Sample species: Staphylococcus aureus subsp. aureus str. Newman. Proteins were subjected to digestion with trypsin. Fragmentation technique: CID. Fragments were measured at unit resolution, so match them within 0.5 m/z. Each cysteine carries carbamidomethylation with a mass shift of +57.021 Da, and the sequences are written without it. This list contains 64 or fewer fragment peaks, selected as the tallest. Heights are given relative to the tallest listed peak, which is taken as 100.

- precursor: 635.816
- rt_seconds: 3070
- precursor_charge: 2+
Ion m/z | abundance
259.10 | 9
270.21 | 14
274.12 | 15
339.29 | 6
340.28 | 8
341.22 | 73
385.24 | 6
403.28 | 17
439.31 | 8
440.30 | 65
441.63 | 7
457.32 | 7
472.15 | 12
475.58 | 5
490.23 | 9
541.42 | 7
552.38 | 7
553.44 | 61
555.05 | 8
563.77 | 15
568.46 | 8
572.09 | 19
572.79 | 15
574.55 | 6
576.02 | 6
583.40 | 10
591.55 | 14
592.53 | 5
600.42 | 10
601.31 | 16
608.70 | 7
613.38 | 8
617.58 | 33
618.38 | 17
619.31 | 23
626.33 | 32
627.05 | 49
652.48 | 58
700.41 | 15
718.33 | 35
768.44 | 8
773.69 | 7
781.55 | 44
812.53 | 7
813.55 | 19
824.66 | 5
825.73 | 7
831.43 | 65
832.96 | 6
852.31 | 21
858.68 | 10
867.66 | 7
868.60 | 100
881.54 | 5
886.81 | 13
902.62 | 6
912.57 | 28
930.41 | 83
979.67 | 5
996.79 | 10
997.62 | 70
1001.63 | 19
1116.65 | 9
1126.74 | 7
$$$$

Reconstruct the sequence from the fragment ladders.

For precursor m/z 635.816 and charge 2+: neutral mass 1269.617 Da.

The y-ion series, read from the C-terminus, with a start of 19.018 (water plus a proton):
y2 270.21: +251.19 = perhaps H + N (order unknown)
y3 341.22: +71.01 = A
y4 440.30: +99.08 = V
y5 553.44: +113.14 = L/I
y6 652.48: +99.04 = V
y7 781.55: +129.07 = E
y8 868.60: +87.05 = S
y9 997.62: +129.02 = E
y10 1126.74: +129.12 = E
What is left from the last y ion to MH+: 143.88 = perhaps G + S (order unknown)

Reading the b ions from the N-terminus, with a proton (1.007) as the start:
b(n) 274.12: +273.11 = perhaps C(+57.02) + L/I, or S + W (order unknown)
b(n) 403.28: +129.16 = E
b(n) 490.23: +86.95 = S
b(n) 619.31: +129.08 = E
b(n) 718.33: +99.02 = V
b(n) 831.43: +113.10 = L/I
b(n) 930.41: +98.98 = V
b(n) 1001.63: +71.22 = A
b(n) 1116.65: +115.02 = D
The whole peptide (MH+ - H2O) lies 135.96 above the last b ion, matching an unread stretch

So far the sequence reads <143.88>EESEVLVAD<135.96>, with masses in place of the unread parts. L = Leu or Ile.

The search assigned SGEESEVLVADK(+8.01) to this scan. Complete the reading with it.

The gap of 143.88 is SG, calculated 144.053.
The gap of 135.96 is K(+8.01), calculated 136.109.
Calculated mass 1269.618 Da; observed 1269.617 Da.

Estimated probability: 99%
Assignments:
| m/z | ion |
|---|---|
| 270.21 | y2 |
| 274.12 | b3 |
| 341.22 | y3 |
| 385.24 | b4-H2O |
| 403.28 | b4 |
| 440.30 | y4 |
| 490.23 | b5 |
| 553.44 | y5 |
| 563.77 | y10++ |
| 583.40 | y11-H2O++ |
| 601.31 | b6-H2O |
| 619.31 | b6 |
| 627.05 | p-H2O++ |
| 652.48 | y6 |
| 700.41 | b7-H2O |
| 718.33 | b7 |
| 781.55 | y7 |
| 831.43 | b8 |
| 868.60 | y8 |
| 902.62 | a9 |
| 912.57 | b9-H2O |
| 930.41 | b9 |
| 979.67 | y9-H2O |
| 997.62 | y9 |
| 1001.63 | b10 |
| 1116.65 | b11 |
| 1126.74 | y10 |